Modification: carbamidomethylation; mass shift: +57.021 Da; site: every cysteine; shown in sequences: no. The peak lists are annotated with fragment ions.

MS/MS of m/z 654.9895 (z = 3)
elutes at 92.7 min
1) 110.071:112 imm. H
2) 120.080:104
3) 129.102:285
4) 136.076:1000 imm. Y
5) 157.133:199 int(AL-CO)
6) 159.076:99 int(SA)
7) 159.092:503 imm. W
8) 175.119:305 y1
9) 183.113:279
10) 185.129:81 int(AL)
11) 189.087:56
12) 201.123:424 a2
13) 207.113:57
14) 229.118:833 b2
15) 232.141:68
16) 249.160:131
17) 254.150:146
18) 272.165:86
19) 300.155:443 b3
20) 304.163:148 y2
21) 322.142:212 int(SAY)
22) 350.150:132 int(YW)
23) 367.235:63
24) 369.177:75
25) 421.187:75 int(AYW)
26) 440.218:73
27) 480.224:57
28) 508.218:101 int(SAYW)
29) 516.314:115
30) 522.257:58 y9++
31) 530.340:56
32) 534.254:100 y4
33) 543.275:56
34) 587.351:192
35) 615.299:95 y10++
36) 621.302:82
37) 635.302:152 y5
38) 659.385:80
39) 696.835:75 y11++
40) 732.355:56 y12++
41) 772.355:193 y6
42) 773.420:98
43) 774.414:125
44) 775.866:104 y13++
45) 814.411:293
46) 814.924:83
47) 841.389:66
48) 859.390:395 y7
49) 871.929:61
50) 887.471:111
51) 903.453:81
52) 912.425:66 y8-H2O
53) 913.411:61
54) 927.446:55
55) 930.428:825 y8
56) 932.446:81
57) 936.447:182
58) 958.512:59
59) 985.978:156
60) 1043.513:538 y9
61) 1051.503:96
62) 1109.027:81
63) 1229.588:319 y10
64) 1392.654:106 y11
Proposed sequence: LDALSAYWIASHTTEER [99%]
Mass error: -0.8 ppm
Matched intensity: 67%
Bonds covered: 14 of 16
Measured neutral mass: 1961.947 Da

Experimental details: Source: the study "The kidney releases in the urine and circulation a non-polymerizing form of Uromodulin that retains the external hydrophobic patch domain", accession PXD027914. Material from Homo sapiens was analysed. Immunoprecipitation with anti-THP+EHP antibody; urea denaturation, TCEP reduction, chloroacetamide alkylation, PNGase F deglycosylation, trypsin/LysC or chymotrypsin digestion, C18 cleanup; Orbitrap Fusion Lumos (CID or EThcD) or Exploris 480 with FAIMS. Conditions of this sample: material: urine; method: Orbitrap Exploris 480, FAIMS 3 compensation voltages, 180 min gradient. The sample was digested using trypsin. The spectra were recorded with HCD fragmentation.